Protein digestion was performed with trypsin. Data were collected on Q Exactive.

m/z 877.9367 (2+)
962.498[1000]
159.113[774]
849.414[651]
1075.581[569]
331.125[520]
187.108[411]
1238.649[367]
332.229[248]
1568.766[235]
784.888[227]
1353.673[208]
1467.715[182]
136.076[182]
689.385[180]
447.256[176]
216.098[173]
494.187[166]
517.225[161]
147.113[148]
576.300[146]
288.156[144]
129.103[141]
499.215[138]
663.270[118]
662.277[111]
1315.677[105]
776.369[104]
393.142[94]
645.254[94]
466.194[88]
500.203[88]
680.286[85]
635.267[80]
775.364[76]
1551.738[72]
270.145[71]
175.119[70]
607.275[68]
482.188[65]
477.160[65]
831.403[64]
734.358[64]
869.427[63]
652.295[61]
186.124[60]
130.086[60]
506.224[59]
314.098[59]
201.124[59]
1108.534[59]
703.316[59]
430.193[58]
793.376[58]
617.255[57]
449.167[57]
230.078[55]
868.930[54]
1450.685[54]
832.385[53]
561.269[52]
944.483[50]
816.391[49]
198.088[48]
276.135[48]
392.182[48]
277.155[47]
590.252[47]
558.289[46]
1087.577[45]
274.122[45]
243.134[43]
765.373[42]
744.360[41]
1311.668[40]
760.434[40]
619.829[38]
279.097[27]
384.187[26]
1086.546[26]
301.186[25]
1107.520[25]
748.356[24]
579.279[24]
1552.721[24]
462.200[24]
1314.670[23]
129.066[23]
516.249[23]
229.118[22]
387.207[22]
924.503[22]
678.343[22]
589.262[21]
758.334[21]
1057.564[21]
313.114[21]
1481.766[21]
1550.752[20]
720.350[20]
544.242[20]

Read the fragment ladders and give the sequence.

With m/z 877.9367 and charge 2+, the precursor has a neutral mass of 1753.859 Da.

y series from the C-terminal end, starting value H2O + H+ (19.018):
y1 147.113: +128.095 = K
y3 332.229: +185.116 = a gap that may be G + K (this step gives no order)
y4 447.256: +115.027 = D
y5 576.300: +129.044 = E
y6 689.385: +113.085 = L/I
y7 849.414: +160.029 = C(+57.02)
y8 962.498: +113.084 = L/I
y9 1075.581: +113.083 = L/I
y10 1238.649: +163.068 = Y
y11 1353.673: +115.024 = D
y12 1467.715: +114.042 = N
y13 1568.766: +101.051 = T
Gap between the last y ion and the whole peptide (MH+): 186.10 = a gap that may be S + V (this step gives no order)

Stepping through the b ions from the N-terminus, beginning from a proton (1.007):
b2 187.108: +186.101 = a gap that may be S + V (this step gives no order)
b3 288.156: +101.048 = T
b5 517.225: +229.069 = a gap that may be D + N (this step gives no order)
b6 680.286: +163.061 = Y
b7 793.376: +113.090 = L/I

These steps get as far as <186.101>TNDYLLC[Carbamidomethyl]LED<185.116>K, leaving the gaps open. I and L are not distinguished.

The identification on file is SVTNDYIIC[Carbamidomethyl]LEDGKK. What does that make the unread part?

SV accounts for the 186.101 gap (calc. 186.100).
GK accounts for the 185.116 gap (calc. 185.116).
Its calculated mass is 1753.856 Da, and the precursor gives 1753.859.

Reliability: 99%
Assignments: 147.113: y_1 +K | 332.229: y_3 +GK | 447.256: y_4 +D | 576.300: y_5 +E | 689.385: y_6 +L | 849.414: y_7 +C[Carbamidomethyl] | 962.498: y_8 +I | 1075.581: y_9 +I | 1238.649: y_10 +Y | 619.829: y_10 2+ | 1353.673: y_11 +D | 1467.715: y_12 +N | 734.358: y_12 2+ | 1568.766: y_13 +T | 784.888: y_13 2+ | 187.108: b_2 +SV | 288.156: b_3 +T | 517.225: b_5 +ND | 680.286: b_6 +Y | 793.376: b_7 +I | 129.103: y_1-H2O | 130.086: y_1-NH3 | 558.289: y_5-H2O | 831.403: y_7-H2O | 832.385: y_7-NH3 | 944.483: y_8-H2O | 1057.564: y_9-H2O | 1450.685: y_12-NH3 | 1550.752: y_13-H2O | 1551.738: y_13-NH3 | 776.369: y_13-NH3 2+ | 270.145: b_3-H2O | 384.187: b_4-H2O | 499.215: b_5-H2O | 500.203: b_5-NH3 | 662.277: b_6-H2O | 775.364: b_7-H2O | 159.113: a_2 | 652.295: a_6 | 868.930: p-H2O 2+ | 869.427: p-NH3 2+ | 186.124: internal GK | 198.088: internal TN-H2O | 201.124: internal VT | 216.098: internal TN | 230.078: internal ND | 243.134: internal LE | 274.122: internal IC[Carbamidomethyl] | 277.155: internal YI | 279.097: internal DY | 313.114: internal TND-H2O | 331.125: internal TND | 387.207: internal IIC[Carbamidomethyl] | 392.182: internal DYI | 393.142: internal NDY | 430.193: internal VTND | 494.187: internal TNDY | 506.224: internal NDYI | 516.249: internal IC[Carbamidomethyl]LE | 136.076: imm(Y)